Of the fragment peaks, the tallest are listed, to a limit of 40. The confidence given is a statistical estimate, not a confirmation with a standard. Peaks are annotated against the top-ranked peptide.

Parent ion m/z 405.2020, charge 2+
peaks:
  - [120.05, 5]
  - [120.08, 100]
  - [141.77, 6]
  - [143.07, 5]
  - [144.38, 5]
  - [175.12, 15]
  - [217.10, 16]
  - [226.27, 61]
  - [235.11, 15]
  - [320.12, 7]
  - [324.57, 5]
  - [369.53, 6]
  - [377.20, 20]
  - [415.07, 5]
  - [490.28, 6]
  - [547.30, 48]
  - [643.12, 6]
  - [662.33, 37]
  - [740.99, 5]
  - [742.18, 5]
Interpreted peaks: 120.08 Imm-F, 175.12 y1, 235.11 a2, 320.12 b3, 377.20 y3, 490.28 y4, 547.30 y5, 662.33 y6
Peptide candidates:
1. FDGLAMR	very high, 99%
Theoretical neutral mass: 808.3902 Da; Precursor error: -0.9 ppm; Explained intensity: 65%; Bond coverage: 5 of 6; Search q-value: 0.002; Precursor neutral mass: 808.389 Da; Order not shown by the fragments: A5-M6

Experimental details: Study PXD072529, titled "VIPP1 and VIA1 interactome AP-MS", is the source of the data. The study's record names Synechocystis sp. PCC 6803 and Chlamydomonas reinhardtii. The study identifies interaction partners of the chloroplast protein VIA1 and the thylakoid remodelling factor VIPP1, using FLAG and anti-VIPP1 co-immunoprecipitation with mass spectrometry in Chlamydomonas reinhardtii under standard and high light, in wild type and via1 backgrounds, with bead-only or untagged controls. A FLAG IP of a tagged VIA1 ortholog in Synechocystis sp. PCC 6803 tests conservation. Experimental condition: extract: co-immunoprecipitation eluate, in-gel trypsin digest. The proteins had been digested by trypsin. Tandem mass spectra were obtained by HCD.